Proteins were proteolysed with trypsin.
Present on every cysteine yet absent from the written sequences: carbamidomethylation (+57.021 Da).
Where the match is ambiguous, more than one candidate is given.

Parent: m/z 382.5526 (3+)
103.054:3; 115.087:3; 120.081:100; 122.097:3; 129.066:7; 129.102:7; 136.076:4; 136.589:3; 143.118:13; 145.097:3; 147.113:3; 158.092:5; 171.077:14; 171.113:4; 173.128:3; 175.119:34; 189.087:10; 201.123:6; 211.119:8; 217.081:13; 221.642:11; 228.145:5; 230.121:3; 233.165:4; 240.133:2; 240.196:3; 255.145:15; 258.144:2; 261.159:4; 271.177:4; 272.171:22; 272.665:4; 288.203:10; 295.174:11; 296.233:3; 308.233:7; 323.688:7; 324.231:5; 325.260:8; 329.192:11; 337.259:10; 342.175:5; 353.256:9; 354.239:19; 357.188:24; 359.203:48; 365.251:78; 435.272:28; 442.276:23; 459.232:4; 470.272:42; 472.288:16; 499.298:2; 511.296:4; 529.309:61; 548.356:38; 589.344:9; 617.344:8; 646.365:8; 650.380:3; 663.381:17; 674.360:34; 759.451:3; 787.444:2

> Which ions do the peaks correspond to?
175.119 (y1 +R); 272.171 (y2 +P); 136.589 (y2++); 359.203 (y3 +S); 472.288 (y4 +L); 529.309 (y5 +G); 228.145 (b2 +AR); 357.188 (b3 +E); 470.272 (b4 +L); 617.344 (b5 +F); 674.360 (b6 +G); 787.444 (b7 +L); 158.092 (y1-NH3); 255.145 (y2-NH3); 342.175 (y3-NH3); 511.296 (y5-H2O); 211.119 (b2-NH3); 329.192 (a3); 442.276 (a4); 589.344 (a5); 646.365 (a6); 759.451 (a7); 143.118 (int GL-CO); 171.113 (int GL); 173.128 (int LS-CO); 201.123 (int LS); 233.165 (int LF-CO); 240.133 (int GLS-H2O); 258.144 (int GLS); 261.159 (int LF); 120.081 (imm F)

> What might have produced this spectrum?
ARELFGLSPR
Probability: 99%

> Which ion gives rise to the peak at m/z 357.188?
m/z: 357.188 | Ion: b3 | Description: the first 3 residues (ARE), charge 1+